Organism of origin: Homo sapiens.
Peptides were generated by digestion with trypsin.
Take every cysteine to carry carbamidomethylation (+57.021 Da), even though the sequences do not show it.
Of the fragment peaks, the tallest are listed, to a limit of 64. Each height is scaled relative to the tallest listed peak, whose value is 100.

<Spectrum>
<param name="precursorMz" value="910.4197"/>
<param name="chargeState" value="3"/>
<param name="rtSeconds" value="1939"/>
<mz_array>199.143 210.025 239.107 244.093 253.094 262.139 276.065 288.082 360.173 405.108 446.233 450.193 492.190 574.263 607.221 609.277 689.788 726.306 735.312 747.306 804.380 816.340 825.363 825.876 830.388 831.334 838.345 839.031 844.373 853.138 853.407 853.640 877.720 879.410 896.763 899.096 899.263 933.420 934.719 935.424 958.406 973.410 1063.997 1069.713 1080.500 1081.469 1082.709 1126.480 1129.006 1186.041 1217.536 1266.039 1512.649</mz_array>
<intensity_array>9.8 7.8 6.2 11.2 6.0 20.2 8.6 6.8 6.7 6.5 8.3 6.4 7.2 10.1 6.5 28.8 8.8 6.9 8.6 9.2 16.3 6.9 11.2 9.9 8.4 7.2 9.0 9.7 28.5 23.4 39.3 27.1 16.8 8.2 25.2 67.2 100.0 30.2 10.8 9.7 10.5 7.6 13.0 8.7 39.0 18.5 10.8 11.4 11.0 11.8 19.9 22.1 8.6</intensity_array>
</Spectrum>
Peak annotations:
ion	m/z
y4	446.233
y7 +TQE	804.380
y8 +E	933.420
y9 +F	1080.500
y10 +H	1217.536
y10(2+)	609.277
y19(2+)	1063.997
y21(2+) +DE	1186.041
y22(2+) +C	1266.039
b2 +VV	199.143
b14	1512.649
b15(2+) +H	825.363
internal CDE	405.108
Proposed peptides: {"VVCDENGSKGYGFVHFETQEAAER": 0.90}
Monoisotopic mass: 2728.2187 Da; Mass error: +6.8 ppm; Intensity explained: 27%; Protein's organism: Homo sapiens; Neutral mass: 2728.237 Da